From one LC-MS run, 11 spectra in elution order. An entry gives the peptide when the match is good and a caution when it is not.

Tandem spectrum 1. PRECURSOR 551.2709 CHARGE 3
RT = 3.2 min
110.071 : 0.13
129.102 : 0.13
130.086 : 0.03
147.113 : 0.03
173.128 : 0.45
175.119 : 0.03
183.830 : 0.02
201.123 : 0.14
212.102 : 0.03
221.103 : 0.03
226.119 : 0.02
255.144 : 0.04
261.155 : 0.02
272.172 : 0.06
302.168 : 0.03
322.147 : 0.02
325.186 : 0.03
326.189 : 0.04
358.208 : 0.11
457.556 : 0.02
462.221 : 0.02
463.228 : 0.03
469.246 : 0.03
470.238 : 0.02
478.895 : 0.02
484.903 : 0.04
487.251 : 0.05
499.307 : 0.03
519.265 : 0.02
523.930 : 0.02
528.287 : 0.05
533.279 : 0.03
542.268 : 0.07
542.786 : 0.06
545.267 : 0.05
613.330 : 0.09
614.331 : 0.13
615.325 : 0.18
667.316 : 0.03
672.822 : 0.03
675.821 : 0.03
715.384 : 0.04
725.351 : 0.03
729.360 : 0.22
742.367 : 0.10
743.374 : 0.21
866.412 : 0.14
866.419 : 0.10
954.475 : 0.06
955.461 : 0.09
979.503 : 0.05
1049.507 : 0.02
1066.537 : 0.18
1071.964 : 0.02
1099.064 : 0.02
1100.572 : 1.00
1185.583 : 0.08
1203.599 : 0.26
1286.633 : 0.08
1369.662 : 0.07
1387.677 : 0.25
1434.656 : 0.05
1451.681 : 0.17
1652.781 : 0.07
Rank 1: SLTM[Oxidation]HSIHNSQQPR - 0.99
What each peak is:
110.071  Imm-H
173.128  a(2)+
175.119  y(1)+
201.123  b(2)+
226.119  int QP
255.144  y(2)-NH3+
272.172  y(2)+
302.168  b(3)+
462.221  b(8)++
528.287  y(4)+
545.267  p-H2O+++
615.325  y(5)+
667.316  y(11)-NH3++
675.821  y(11)++
729.360  y(6)+
866.419  y(7)+
979.503  y(8)+
1049.507  y(9)-NH3+
1066.537  y(9)+
1185.583  y(10)-H2O+
1203.599  y(10)+
1286.633  y(11)-CH4SO+
1387.677  y(12)-CH4SO+
1434.656  y(12)-NH3+
1451.681  y(12)+

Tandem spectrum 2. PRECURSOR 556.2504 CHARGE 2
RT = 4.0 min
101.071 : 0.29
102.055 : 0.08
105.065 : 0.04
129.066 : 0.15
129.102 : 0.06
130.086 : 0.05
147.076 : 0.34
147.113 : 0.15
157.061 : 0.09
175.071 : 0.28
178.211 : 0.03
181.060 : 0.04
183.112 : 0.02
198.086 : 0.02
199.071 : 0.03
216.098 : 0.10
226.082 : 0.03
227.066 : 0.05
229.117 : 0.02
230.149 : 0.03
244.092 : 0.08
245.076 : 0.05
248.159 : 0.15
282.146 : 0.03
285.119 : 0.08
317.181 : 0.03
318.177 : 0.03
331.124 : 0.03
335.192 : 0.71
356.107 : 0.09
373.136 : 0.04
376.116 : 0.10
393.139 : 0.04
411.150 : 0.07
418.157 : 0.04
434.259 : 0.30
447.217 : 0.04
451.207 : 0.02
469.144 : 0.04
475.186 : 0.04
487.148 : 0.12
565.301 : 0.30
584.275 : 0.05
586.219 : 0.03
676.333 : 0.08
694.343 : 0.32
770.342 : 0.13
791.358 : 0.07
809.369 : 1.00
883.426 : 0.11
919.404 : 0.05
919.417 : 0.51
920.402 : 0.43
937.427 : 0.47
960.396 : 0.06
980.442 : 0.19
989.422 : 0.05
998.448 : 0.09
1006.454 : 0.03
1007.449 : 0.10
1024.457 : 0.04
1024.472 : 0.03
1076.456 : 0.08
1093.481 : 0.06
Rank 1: SSQDEMVSTK - 0.99
What each peak is:
101.071  Imm-Q
102.055  Imm-E
129.102  y(1)-H2O+
130.086  y(1)-NH3+
147.076  a(2)+
147.113  y(1)+
157.061  b(2)-H2O+
175.071  b(2)+
198.086  int SQ-H2O
216.098  int SQ
227.066  int DE-H2O
230.149  y(2)-H2O+
244.092  int QD
245.076  int DE
248.159  y(2)+
285.119  b(3)-H2O+
317.181  y(3)-H2O+
331.124  int SQD
335.192  y(3)+
373.136  int QDE
376.116  int DEM
418.157  b(4)+
434.259  y(4)+
475.186  int DEMV
565.301  y(5)+
676.333  y(6)-H2O+
694.343  y(6)+
791.358  y(7)-H2O+
809.369  y(7)+
919.417  y(8)-H2O+
920.402  y(8)-NH3+
937.427  y(8)+
1006.454  y(9)-H2O+
1024.457  y(9)+

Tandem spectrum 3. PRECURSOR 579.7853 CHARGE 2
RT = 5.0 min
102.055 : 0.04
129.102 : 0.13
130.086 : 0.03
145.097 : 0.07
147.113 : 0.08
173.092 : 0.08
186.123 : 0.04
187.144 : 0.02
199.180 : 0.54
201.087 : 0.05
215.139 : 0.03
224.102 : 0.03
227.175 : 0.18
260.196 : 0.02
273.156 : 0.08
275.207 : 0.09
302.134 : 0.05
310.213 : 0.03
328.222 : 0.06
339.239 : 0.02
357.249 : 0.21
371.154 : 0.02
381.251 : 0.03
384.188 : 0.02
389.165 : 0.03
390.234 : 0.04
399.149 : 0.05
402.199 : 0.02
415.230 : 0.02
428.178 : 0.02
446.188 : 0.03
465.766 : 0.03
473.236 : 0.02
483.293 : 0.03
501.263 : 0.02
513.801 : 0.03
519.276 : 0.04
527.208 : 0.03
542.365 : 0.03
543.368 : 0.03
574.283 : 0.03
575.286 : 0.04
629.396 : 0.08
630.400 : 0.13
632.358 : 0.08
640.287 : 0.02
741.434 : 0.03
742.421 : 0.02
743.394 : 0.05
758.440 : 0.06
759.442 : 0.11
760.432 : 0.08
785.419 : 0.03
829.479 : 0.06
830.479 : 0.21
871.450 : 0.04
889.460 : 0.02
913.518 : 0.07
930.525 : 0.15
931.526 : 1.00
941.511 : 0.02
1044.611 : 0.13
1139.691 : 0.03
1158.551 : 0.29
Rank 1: [Gln->pyro-Glu]-QSAEQLEDKK - 0.90
What each peak is:
102.055  Imm-E
129.102  y(1)-H2O+
130.086  y(1)-NH3+
147.113  y(1)+
275.207  y(2)+
371.154  a(4)+
390.234  y(3)+
399.149  b(4)+
501.263  y(4)-H2O+
519.276  y(4)+
527.208  b(5)+
632.358  y(5)+
640.287  b(6)+
743.394  y(6)-NH3+
871.450  y(7)-H2O+
889.460  y(7)+

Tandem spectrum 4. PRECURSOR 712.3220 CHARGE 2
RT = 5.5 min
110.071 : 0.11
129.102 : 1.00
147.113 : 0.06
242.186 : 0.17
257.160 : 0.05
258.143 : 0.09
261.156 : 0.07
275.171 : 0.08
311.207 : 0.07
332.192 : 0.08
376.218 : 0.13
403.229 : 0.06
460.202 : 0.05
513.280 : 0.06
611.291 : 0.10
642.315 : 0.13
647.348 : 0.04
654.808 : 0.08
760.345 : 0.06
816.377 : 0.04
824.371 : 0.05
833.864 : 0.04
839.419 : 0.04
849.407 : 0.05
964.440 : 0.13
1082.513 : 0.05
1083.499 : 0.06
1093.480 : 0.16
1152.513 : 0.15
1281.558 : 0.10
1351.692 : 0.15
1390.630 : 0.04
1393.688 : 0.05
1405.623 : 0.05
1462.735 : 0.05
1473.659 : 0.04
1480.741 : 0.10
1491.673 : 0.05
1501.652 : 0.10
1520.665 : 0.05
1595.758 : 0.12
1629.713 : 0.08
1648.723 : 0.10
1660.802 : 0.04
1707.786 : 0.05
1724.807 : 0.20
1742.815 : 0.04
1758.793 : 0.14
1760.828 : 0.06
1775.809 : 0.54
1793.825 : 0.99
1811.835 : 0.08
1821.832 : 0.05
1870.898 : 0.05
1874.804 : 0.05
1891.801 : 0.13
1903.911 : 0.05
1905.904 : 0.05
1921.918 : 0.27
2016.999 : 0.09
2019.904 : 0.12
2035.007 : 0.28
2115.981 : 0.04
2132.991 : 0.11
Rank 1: DSKEDSDMLAAGGK - 0.90
What each peak is:
129.102  y(1)-H2O+
147.113  y(1)+
261.156  y(3)+
332.192  y(4)+
403.229  y(5)+
460.202  b(4)+
611.291  y(12)++
647.348  y(7)+
654.808  y(13)++
849.407  y(9)+
964.440  y(10)+
1093.480  y(11)+

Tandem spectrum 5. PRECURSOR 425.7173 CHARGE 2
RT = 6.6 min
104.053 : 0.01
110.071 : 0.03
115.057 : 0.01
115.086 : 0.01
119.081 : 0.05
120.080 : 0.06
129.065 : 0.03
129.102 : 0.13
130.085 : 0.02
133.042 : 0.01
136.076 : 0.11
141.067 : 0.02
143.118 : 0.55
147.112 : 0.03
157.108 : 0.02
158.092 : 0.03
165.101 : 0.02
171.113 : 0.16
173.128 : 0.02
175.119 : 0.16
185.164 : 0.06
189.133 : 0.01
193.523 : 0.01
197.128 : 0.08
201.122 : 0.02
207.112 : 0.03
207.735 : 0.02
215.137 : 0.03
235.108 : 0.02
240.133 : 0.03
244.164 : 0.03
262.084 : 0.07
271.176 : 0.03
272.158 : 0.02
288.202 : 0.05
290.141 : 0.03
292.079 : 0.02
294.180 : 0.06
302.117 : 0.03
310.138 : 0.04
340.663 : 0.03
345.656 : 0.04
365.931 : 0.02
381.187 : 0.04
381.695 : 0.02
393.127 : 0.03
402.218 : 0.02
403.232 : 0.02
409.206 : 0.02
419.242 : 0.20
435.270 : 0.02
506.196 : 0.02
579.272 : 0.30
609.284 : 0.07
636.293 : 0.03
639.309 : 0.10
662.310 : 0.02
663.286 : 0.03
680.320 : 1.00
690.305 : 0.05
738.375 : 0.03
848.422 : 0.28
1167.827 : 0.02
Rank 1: AVTC[Carbamidomethyl]MLR - 0.99
What each peak is:
104.053  Imm-M
133.042  Imm-C(cam)
143.118  a(2)+
157.108  y(1)-H2O+
158.092  y(1)-NH3+
171.113  b(2)+
173.128  int VT-CO
175.119  y(1)+
201.122  int VT
244.164  a(3)+
262.084  int TC[Carbamidomethyl]
271.176  y(2)-NH3+
272.158  b(3)+
288.202  y(2)+
290.141  y(4)++
292.079  int C[Carbamidomethyl]M
340.663  y(5)++
393.127  int TC[Carbamidomethyl]M
402.218  y(3)-NH3+
419.242  y(3)+
579.272  y(4)+
662.310  y(5)-H2O+
680.320  y(5)+

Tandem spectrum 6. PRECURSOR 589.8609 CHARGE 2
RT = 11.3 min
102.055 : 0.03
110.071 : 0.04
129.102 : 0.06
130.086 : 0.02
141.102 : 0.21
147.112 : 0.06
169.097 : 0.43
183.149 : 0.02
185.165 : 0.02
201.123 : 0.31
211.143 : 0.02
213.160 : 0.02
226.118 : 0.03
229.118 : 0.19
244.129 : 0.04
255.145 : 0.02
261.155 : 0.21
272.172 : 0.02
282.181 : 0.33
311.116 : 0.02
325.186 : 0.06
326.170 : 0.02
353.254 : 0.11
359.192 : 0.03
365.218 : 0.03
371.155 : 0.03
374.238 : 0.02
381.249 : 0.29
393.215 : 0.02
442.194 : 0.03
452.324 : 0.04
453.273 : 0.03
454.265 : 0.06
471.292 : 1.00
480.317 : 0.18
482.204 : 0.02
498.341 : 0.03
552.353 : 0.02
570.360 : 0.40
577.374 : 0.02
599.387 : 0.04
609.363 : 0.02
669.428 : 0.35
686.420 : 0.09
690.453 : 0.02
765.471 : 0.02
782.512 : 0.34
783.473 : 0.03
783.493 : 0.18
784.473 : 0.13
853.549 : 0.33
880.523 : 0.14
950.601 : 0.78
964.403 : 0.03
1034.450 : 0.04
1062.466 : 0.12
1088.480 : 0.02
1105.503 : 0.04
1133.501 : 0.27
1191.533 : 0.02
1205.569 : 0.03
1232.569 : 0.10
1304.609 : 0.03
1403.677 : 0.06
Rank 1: VEPALVVPINK - 0.99
What each peak is:
102.055  Imm-E
129.102  y(1)-H2O+
130.086  y(1)-NH3+
141.102  int PA-CO
147.112  y(1)+
169.097  int PA
183.149  int PI-CO
185.165  int LV-CO
201.123  a(2)+
211.143  int PI
213.160  int LV
229.118  b(2)+
244.129  y(2)-NH3+
261.155  y(2)+
282.181  int PAL
325.186  int PIN
326.170  b(3)+
374.238  y(3)+
381.249  int PALV
454.265  y(4)-NH3+
471.292  y(4)+
480.317  int PALVV
570.360  y(5)+
577.374  int PALVVP
609.363  b(6)+
669.428  y(6)+
782.512  y(7)+
853.549  y(8)+
950.601  y(9)+

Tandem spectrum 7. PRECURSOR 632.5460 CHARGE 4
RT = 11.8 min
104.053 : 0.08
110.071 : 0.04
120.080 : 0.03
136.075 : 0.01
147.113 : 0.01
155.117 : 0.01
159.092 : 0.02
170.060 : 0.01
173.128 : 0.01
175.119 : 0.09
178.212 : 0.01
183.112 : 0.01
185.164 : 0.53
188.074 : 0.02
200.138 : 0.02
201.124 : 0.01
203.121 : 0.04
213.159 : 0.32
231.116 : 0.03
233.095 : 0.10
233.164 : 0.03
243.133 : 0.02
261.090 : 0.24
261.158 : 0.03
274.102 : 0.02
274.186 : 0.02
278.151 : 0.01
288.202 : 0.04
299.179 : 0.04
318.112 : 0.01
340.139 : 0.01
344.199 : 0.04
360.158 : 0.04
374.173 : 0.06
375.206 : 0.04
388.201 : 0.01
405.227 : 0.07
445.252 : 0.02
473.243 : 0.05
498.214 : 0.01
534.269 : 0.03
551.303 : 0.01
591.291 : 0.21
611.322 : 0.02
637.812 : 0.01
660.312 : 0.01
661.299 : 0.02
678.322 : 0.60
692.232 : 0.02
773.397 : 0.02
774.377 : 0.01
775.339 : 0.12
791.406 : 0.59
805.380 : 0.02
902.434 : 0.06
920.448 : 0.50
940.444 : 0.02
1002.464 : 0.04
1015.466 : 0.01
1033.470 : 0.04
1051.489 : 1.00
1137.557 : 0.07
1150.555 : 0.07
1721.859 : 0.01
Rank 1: WDEM[Oxidation]NILATYHPADKDYGLMK - 0.90
What each peak is:
104.053  Imm-M
110.071  Imm-H
136.075  Imm-Y
147.113  y(1)+
159.092  Imm-W
278.151  y(2)+
611.322  y(5)+
637.812  y(11)++
692.232  b(5)+
805.380  y(14)++
1137.557  y(10)+

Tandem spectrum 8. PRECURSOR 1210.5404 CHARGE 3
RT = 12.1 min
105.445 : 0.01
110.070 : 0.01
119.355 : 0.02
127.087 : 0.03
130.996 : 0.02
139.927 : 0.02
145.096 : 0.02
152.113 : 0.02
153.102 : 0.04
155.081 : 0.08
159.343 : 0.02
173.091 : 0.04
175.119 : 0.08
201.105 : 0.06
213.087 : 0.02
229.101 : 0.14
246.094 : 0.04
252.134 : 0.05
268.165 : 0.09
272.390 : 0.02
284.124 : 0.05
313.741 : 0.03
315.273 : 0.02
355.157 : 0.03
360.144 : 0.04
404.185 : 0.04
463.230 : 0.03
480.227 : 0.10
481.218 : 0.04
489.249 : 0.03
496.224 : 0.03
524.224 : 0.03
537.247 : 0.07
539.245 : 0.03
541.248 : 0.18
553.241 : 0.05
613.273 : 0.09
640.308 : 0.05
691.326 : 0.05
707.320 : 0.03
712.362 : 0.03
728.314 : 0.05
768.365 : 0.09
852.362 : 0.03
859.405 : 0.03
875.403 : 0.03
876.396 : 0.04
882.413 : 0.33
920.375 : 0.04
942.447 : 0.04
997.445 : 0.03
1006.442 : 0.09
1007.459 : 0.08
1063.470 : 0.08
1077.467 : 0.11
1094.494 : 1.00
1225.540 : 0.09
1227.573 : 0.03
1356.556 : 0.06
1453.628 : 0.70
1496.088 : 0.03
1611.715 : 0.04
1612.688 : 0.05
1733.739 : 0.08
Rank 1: ATIPGPPMGPGPAM[Oxidation]GPEGAANMGTPMMPDNGAVHNDR - 0.30; else ATIPGPPM[Oxidation]GPGPAMGPEGAANMGTPMMPDNGAVHNDR - 0.30; else ATIPGPPMGPGPAMGPEGAANM[Oxidation]GTPMMPDNGAVHNDR - 0.25
These differ only in where the modification sits.
What each peak is under the best match:
110.070  Imm-H
145.096  a(2)+
155.081  b(2)-H2O+
173.091  b(2)+
175.119  y(1)+
201.105  int PM-CO
213.087  int PD
229.101  int PM
252.134  int PGP
268.165  b(3)-H2O+
284.124  int GPE
355.157  int PEGA
404.185  y(3)+
480.227  int PGPPM
524.224  y(4)-NH3+
537.247  int PGPPMG
539.245  y(10)-NH3++
541.248  y(4)+
613.273  y(11)++
640.308  y(5)+
768.365  y(7)+
882.413  y(8)+
920.375  y(17)-NH3++
997.445  y(9)+
1077.467  y(10)-NH3+
1094.494  y(10)+
1225.540  y(11)+
1356.556  y(12)+
1453.628  y(13)+
1611.715  y(15)+

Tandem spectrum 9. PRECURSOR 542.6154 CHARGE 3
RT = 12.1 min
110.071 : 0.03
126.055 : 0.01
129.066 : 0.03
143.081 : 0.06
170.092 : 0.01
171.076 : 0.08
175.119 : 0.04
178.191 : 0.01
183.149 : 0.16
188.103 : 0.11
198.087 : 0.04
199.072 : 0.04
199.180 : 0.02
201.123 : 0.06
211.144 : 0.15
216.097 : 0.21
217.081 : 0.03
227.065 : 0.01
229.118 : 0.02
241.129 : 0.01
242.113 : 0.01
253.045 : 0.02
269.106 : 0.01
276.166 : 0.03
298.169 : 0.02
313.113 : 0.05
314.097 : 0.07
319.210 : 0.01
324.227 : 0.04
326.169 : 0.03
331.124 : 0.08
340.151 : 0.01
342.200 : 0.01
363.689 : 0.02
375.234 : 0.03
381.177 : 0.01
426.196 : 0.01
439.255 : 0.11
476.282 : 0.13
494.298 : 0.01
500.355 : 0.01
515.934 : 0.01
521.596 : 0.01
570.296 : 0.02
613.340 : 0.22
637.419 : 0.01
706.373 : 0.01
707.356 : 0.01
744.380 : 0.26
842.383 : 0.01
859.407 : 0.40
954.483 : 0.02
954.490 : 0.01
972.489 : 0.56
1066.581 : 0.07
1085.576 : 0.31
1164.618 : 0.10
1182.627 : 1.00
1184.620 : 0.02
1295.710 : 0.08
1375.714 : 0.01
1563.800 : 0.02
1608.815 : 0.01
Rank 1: NTDLPLLDMHTVTR - 0.99
What each peak is:
110.071  Imm-H
175.119  y(1)+
183.149  int LP-CO
188.103  a(2)+
198.087  b(2)-H2O+
199.072  b(2)-NH3+
201.123  int TV
211.144  int LP
216.097  b(2)+
217.081  int TD
229.118  int DL
269.106  int MH
276.166  y(2)+
298.169  y(5)-H2O++
313.113  b(3)-H2O+
314.097  b(3)-NH3+
324.227  int LPL
326.169  int DLP
331.124  b(3)+
342.200  int LLD
363.689  y(6)-H2O++
375.234  y(3)+
426.196  b(4)-H2O+
439.255  int DLPL
476.282  y(4)+
570.296  int PLLDM
613.340  y(5)+
707.356  int PLLDMH
744.380  y(6)+
842.383  y(7)-NH3+
859.407  y(7)+
954.483  y(8)-H2O+
972.489  y(8)+
1085.576  y(9)+
1164.618  y(10)-H2O+
1182.627  y(10)+
1295.710  y(11)+

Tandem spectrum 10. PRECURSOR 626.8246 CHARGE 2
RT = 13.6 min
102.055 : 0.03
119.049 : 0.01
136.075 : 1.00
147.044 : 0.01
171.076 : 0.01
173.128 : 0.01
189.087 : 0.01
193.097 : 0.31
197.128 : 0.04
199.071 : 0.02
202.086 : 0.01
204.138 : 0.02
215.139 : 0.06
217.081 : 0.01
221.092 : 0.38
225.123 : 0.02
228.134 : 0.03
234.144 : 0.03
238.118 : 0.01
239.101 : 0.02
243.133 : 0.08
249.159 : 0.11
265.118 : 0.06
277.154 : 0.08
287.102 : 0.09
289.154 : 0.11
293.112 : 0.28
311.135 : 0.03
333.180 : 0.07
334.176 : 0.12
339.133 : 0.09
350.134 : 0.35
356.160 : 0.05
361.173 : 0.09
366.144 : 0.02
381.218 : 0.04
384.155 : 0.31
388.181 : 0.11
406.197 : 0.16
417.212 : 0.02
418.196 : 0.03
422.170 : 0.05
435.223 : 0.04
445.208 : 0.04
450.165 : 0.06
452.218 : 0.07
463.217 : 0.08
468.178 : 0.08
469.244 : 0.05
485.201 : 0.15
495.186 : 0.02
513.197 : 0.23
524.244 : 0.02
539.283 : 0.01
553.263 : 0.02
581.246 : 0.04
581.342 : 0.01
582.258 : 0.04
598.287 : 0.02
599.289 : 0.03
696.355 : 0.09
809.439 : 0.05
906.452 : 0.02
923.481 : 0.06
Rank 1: ESLNIDSIFSK - 0.90
What each peak is:
102.055  a(1)+
189.087  a(2)+
199.071  b(2)-H2O+
217.081  b(2)+
234.144  y(2)+
539.283  b(5)-H2O+
696.355  y(6)+
809.439  y(7)+
906.452  y(8)-NH3+
923.481  y(8)+

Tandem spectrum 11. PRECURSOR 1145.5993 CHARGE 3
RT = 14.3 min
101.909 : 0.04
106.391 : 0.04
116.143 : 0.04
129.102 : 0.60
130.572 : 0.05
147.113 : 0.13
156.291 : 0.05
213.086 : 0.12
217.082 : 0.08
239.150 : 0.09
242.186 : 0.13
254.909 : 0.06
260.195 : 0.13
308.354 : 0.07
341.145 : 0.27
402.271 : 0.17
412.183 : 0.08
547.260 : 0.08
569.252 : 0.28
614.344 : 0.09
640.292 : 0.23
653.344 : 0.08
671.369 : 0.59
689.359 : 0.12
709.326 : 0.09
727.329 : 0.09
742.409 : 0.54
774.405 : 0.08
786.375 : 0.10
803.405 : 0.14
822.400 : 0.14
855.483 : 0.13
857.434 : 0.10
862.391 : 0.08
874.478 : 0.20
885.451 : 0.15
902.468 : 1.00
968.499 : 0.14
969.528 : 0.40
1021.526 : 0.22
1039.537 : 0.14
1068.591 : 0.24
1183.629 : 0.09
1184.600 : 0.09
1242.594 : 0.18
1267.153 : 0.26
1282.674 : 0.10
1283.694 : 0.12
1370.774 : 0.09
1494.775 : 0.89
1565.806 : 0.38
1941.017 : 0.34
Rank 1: KQGFDLNVPGGEIDASLKAPDVDVNIAGPDAALK - 0.90
What each peak is:
129.102  y(1)-H2O+
147.113  y(1)+
213.086  int PD
239.150  b(2)-H2O+
242.186  y(2)-H2O+
260.195  y(2)+
341.145  int PGGE
402.271  y(4)+
569.252  int PGGEID
614.344  y(6)+
640.292  int PDVDVN
671.369  y(7)+
689.359  b(6)+
742.409  y(8)+
774.405  y(16)-H2O++
786.375  b(7)-NH3+
803.405  b(7)+
855.483  y(9)+
874.478  a(8)+
885.451  b(8)-NH3+
902.468  b(8)+
969.528  y(10)+
1039.537  b(10)-NH3+
1068.591  y(11)+
1183.629  y(12)+
1242.594  b(12)+
1267.153  y(26)++
1282.674  y(13)+
1494.775  y(15)+
1565.806  y(16)+
1941.017  b(19)+

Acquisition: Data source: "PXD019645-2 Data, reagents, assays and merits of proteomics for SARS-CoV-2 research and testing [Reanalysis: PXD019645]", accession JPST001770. Digestion protease: trypsin. MS used: Orbitrap Fusion Lumos.